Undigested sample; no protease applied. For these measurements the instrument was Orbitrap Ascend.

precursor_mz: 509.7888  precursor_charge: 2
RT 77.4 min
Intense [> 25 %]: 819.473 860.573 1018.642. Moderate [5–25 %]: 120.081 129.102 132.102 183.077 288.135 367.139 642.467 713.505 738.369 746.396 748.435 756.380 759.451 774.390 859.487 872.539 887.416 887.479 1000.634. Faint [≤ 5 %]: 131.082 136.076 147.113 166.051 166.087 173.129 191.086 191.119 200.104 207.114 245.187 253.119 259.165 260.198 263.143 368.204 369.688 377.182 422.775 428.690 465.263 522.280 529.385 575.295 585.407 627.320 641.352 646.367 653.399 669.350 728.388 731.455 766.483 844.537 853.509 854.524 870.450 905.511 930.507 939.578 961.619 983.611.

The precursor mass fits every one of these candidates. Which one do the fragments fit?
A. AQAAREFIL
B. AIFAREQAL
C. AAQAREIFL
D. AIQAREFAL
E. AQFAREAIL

Option A. Matched b and y ions stand at 8 for A, 2 for B, 4 for C, 2 for D and 6 for E.

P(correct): 99%
Fragment assignments: y(7)+ (819.473) | b(7)+ (774.390) | immonium F (120.081) | b(7)-H2O+ (756.380) | a(7)+ (746.396) | b(8)+ (887.479) | y(6)+ (748.435) | b(2)-NH3+ (183.077) | y(1)+ (132.102) | b(2)+ (200.104) | y(8)-NH3+ (930.507) | b(6)+ (627.320) | y(2)+ (245.187) | y(8)-H2O++ (465.263) | b(8)-NH3+ (870.450)
Apparently also in the isolation window: GTFAIRLLK (2+), giving y(1)+ (147.113) | y(2)+ (260.198) | b(4)+ (377.182) | y(4)+ (529.385) | y(5)+ (642.467) | b(6)+ (646.367) | y(6)+ (713.505) | b(7)+ (759.451) | y(7)+ (860.573) | b(8)+ (872.539) | y(8)+ (961.619)